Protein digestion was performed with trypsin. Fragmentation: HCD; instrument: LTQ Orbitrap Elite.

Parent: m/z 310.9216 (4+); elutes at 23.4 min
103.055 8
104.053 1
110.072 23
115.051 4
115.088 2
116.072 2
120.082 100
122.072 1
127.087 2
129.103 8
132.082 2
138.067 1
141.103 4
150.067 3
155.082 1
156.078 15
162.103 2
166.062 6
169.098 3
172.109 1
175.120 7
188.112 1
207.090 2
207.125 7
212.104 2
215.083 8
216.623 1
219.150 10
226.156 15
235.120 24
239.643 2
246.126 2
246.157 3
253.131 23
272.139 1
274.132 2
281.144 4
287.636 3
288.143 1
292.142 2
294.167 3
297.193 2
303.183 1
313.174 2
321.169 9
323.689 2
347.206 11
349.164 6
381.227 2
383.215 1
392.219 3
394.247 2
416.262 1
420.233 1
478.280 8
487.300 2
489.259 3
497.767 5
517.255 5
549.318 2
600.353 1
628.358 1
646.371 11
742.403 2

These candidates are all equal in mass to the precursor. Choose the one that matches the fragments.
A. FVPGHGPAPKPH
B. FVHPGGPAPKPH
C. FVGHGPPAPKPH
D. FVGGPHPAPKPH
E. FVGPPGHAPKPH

Choice D (FVGGPHPAPKPH).

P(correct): 0.99
Peak assignments:
- 110.072: Imm-H
- 115.051: internal GG
- 120.082: Imm-F
- 127.087: internal GP-CO
- 138.067: y1-H2O
- 141.103: internal PA-CO
- 155.082: internal GP
- 156.078: y1
- 169.098: internal PA
- 212.104: internal GGP
- 219.150: a2
- 226.156: internal PK
- 235.120: y2-H2O
- 239.643: y4++
- 253.131: y2
- 292.142: internal GPH
- 294.167: y8+++
- 297.193: internal APK
- 313.174: y9+++
- 323.689: y6++
- 349.164: internal GGPH
- 381.227: y3
- 392.219: y7++
- 394.247: internal PAPK
- 478.280: y4
- 489.259: y10-NH3++
- 497.767: y10++
- 549.318: y5
- 628.358: internal PHPAPK
- 646.371: y6